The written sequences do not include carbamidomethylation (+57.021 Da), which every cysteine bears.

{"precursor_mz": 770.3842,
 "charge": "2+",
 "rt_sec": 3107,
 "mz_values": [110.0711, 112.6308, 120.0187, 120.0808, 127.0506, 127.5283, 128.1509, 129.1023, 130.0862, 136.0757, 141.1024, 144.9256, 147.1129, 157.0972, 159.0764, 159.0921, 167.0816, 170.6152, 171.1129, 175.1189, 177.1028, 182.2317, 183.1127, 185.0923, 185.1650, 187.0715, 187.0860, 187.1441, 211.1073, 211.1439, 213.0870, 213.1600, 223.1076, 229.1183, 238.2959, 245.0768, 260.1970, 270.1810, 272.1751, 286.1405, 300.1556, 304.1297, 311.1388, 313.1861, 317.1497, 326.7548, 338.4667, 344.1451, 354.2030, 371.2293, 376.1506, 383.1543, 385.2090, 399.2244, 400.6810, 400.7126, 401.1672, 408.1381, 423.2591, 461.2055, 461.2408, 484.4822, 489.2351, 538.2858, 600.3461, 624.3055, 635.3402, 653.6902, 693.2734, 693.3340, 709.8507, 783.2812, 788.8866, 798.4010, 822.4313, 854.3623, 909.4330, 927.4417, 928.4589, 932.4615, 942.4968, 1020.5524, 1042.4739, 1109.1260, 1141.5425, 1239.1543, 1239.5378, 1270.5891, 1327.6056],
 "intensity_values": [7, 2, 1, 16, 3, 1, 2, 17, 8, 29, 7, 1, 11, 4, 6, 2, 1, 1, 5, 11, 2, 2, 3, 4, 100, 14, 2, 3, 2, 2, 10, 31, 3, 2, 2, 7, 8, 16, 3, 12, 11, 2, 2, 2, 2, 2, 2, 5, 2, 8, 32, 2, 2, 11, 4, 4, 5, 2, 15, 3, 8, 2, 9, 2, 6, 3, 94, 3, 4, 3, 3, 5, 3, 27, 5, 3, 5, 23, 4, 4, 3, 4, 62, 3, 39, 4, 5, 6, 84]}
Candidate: VIGEVDEYPDYIK
Estimated confidence: 0.99
Modified residues: none
Theoretical neutral mass: 1538.7504 Da
Explained intensity: 80%
Observed mass: 1538.754 Da
Peaks accounted for: 129.1023 is y1-H2O, 130.0862 is y1-NH3, 136.0757 is Y immonium, 147.1129 is y1, 159.0764 is internal GE-CO, 171.1129 is internal IG, 185.0923 is internal PD-CO, 185.1650 is a2, 187.0715 is internal GE, 211.1073 is internal EV-H2O, 213.0870 is internal PD, 213.1600 is b2, 229.1183 is internal EV, 245.0768 is internal DE, 260.1970 is y2, 270.1810 is b3, 286.1405 is internal GEV, 300.1556 is internal IGE, 344.1451 is internal EVD, 371.2293 is a4, 376.1506 is internal YPD, 399.2244 is b4, 401.1672 is internal GEVD, 408.1381 is internal DEY, 423.2591 is y3, 489.2351 is internal PDYI, 538.2858 is y4, 635.3402 is y5, 798.4010 is y6, 909.4330 is y7-H2O, 927.4417 is y7, 1042.4739 is y8, 1141.5425 is y9, 1270.5891 is y10, 1327.6056 is y11

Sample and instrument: Origin (species): Schistosoma mansoni. Recorded for this sample: material: esophageal fragment; time: adult, 45 days after mouse infection. Proteins were cut into peptides with trypsin.